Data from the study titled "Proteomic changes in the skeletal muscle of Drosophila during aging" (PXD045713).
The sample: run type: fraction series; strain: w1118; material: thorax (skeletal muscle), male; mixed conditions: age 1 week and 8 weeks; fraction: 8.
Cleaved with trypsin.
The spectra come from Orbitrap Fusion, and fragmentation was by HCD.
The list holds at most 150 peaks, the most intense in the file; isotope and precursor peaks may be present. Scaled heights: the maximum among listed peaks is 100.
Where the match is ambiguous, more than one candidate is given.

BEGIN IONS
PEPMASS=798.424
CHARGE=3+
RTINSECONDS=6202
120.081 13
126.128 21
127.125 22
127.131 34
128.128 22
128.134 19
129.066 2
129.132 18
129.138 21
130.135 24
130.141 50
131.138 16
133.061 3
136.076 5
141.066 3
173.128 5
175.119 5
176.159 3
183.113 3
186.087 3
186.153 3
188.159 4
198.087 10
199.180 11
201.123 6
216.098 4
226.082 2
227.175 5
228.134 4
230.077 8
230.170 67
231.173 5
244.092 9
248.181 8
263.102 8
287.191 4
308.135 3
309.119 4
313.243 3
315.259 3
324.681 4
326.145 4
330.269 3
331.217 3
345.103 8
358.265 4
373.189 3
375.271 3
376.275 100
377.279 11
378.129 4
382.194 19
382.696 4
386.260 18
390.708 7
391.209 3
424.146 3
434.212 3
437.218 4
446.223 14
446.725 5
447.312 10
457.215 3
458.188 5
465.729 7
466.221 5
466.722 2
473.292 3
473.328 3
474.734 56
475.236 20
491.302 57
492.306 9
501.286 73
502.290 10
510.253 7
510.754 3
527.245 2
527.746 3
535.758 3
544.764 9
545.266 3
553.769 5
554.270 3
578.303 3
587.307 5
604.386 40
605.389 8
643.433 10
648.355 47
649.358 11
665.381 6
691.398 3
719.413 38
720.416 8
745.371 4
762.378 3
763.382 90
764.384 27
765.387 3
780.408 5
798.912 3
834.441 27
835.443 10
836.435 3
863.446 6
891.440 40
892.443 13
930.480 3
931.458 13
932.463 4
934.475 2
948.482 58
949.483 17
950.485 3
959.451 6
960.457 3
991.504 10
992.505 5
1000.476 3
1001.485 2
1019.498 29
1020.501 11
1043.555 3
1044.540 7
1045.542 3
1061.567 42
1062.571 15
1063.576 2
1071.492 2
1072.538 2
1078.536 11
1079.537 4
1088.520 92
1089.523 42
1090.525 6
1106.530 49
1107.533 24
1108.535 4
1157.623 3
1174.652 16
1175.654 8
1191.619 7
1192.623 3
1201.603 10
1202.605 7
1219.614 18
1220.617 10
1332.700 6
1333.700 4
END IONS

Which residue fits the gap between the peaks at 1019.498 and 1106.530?
The distance between the peaks is 87.032, which fits the residue mass of serine (S), 87.032.

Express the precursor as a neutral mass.
2392.250 Da, which is the difference m/z − 1.00728 multiplied by 3.

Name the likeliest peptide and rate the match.
1) [TMT6plex]-GVDFDQGASIIINDDIDK[TMT6plex] (prob. 99%)

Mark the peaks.
376.28: y1
1088.52: b9-H2O
763.38: b5
501.29: b3
230.17: intact tag
948.48: y6
491.30: y2
130.14: reporter
1106.53: b9
648.36: b4
1061.57: y7
1089.52: b9-H2O iso1
604.39: y3
891.44: b6
719.41: y4
127.13: reporter
1019.50: b8
834.44: y5
764.38: b5 iso1
130.14: reporter
1107.53: b9 iso1
127.13: reporter
128.13: reporter
126.13: reporter
129.14: reporter
128.13: reporter
386.26: b2
129.13: reporter
1219.61: b10
949.48: y6 iso1
131.14: reporter
1174.65: y8
1062.57: y7 iso1
931.46: y6-NH3
892.44: b6 iso1
120.08: imm F
1078.54: a9
649.36: b4 iso1
1020.50: b8 iso1
377.28: y1 iso1
199.18: internal-II-CO
502.29: b3 iso1
198.09: internal-GAS-H2O
1201.60: b10-H2O
991.50: a8
835.44: y5 iso1
1220.62: b10 iso1
492.31: y2 iso1
244.09: internal-DQ
605.39: y3 iso1
720.42: y4 iso1
263.10: internal-DF
230.08: internal-ND
345.10: internal-NDD
1175.65: y8 iso1
1191.62: a10
1044.54: y7-NH3
1202.61: b10-H2O iso1
1332.70: b11
1090.53: b9-H2O iso2
863.45: a6
201.12: internal-SI
458.19: internal-INDD
173.13: internal-SI-CO
992.51: a8 iso1
227.18: internal-II
231.17: intact tag iso1
932.46: y6-NH3 iso1
228.13: internal-IN
1108.54: b9 iso2
745.37: b5-H2O
1079.54: a9 iso1
1333.70: b11 iso1
216.10: internal-GAS
287.19: b1
378.13: internal-DFD
358.27: a2
765.39: b5 iso2
186.09: internal-QG
473.29: a3
1157.62: y8-NH3
1192.62: a10 iso1
930.48: y6-H2O
1043.56: y7-H2O
950.49: y6 iso2
1045.54: y7-NH3 iso1
183.11: internal-SI-H2O
129.07: internal-GA
1063.58: y7 iso2

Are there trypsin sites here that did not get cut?
Count: 0.